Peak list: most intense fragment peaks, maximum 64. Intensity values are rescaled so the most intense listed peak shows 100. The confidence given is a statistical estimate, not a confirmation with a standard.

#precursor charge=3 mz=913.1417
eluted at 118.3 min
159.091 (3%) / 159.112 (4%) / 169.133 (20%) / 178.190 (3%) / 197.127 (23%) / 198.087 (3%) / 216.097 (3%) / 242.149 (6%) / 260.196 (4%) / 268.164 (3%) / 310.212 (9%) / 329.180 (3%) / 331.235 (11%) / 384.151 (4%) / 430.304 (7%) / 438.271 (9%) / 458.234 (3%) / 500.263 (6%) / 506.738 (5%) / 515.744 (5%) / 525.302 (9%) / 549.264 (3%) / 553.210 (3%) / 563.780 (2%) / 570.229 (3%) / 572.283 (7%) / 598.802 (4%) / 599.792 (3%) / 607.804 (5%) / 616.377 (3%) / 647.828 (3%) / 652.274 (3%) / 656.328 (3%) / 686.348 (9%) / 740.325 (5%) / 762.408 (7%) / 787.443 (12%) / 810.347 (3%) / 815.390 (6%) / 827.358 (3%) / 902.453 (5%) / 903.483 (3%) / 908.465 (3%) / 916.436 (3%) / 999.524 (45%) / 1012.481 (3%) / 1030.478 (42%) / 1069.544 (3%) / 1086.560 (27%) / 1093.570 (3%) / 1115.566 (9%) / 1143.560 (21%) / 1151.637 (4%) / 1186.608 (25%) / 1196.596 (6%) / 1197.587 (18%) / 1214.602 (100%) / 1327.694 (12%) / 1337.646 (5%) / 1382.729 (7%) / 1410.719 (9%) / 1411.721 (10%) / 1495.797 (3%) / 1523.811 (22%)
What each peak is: {"y2": 260.196, "y3": 331.235, "y4": 430.304, "y5": 616.377, "y7": 787.443, "y9": 999.524, "y9²⁺": 500.263, "y10": 1086.560, "y12": 1327.694, "b4": 458.234, "b6": 686.348, "b7": 815.390, "b8": 916.436, "b9": 1030.478, "b9²⁺": 515.744, "b10": 1143.560, "b10²⁺": 572.283, "b11": 1214.602, "b11²⁺": 607.804, "b12²⁺": 656.328, "b13": 1410.719, "b14": 1523.811, "b14²⁺": 762.408, "y10-NH3": 1069.544, "b9-H2O": 1012.481, "b9-H2O²⁺": 506.738, "b10-NH3²⁺": 563.780, "b11-H2O": 1196.596, "b11-NH3": 1197.587, "b11-H2O²⁺": 598.802, "b12-NH3²⁺": 647.828, "a2": 159.112, "a10": 1115.566, "a11": 1186.608, "a13": 1382.729, "int PV-CO": 169.133, "int PV": 197.127, "int TN-H2O": 198.087, "int TN": 216.097, "int LQ": 242.149, "int APV": 268.164, "int PVL": 310.212, "int TNL": 329.180, "int PDGN": 384.151, "int PVLQ": 438.271, "int PVLQS": 525.302, "int PDGNW": 570.229, "Imm-W": 159.091, "b13 isotope": 1411.721}
Plausible peptides:
1) SVDRLDETNLAPVLQSPDGNWVALK [0.99]
Modifications: none; Chemical formula: C120H193N33O40; Calculated mass: 2736.4083 Da; Explained intensity: 92%; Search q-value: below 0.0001; Source protein: Rab effector MyRIP (MYRIP, Q8NFW9)

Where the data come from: The sample was obtained from Homo sapiens. Proteins were cut into peptides with trypsin. These spectra were measured on Orbitrap Fusion Lumos.